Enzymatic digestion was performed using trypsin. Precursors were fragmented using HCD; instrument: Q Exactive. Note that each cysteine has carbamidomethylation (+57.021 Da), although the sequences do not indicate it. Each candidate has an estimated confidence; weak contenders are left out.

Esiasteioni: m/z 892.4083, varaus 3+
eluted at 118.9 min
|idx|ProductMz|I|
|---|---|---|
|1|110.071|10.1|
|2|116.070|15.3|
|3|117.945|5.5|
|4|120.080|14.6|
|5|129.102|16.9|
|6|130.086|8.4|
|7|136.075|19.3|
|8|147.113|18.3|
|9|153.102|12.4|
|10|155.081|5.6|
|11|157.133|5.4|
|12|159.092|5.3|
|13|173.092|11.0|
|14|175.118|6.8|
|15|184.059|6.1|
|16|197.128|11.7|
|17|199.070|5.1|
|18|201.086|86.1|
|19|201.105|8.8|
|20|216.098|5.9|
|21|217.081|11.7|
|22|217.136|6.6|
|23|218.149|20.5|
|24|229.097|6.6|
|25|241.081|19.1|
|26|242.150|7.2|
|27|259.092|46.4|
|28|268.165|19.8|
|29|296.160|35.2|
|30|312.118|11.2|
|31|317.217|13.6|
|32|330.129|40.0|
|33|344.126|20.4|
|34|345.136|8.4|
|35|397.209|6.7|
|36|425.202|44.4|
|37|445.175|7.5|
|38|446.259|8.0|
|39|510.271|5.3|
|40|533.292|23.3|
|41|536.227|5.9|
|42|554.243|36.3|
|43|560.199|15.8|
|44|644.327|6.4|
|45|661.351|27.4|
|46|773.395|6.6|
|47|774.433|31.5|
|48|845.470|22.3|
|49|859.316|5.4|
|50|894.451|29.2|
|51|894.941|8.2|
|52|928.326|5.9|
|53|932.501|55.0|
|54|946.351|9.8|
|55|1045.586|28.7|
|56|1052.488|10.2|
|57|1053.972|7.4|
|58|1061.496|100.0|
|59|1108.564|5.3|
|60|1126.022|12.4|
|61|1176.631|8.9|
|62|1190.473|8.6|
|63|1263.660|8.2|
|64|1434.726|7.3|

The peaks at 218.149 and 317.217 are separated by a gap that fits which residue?
The difference is 99.068, which corresponds to valine (V), residue mass 99.068.

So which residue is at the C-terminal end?
Residue: lysine (K).

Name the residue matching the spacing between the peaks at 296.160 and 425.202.
Subtraction gives 129.042, which matches the residue mass of glutamate (E) (129.043).

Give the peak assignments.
{"y1-H2O": 129.102, "y1-NH3": 130.086, "y1": 147.113, "internal AE-CO": 173.092, "a2": 197.128, "internal DT-H2O": 199.070, "internal AE": 201.086, "internal QS": 216.098, "internal DT": 217.081, "y2": 218.149, "internal EE-H2O": 241.081, "internal IQ": 242.150, "internal EE": 259.092, "a3": 268.165, "b3": 296.160, "internal AEE-H2O": 312.118, "y3": 317.217, "internal AEE": 330.129, "internal PMD": 344.126, "a4": 397.209, "b4": 425.202, "internal PMDT": 445.175, "y4": 446.259, "y5": 533.292, "b5": 554.243, "internal PMDTD": 560.199, "y6-NH3": 644.327, "y6": 661.351, "y7": 774.433, "y8": 845.470, "y9": 932.501, "y10": 1045.586, "y20-H2O^2": 1052.488, "y20^2": 1061.496, "y21^2": 1126.022, "y11": 1176.631, "y12": 1263.660, "y14": 1434.726}

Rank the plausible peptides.
(pyro)-QLAEEPMDTDQGNSMLSAIQSEVAK
Match probability: 0.99

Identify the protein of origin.
Isoform 2 of Ubiquitin carboxyl-terminal hydrolase isozyme L5 (UCHL5, Q9Y5K5-2), residues 241 to 265.

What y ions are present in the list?
y1, y2, y3, y4, y5, y6, y7, y8, y9, y10, y11, y12, y14, y20 and y21.

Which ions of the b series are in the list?
b3, b4 and b5.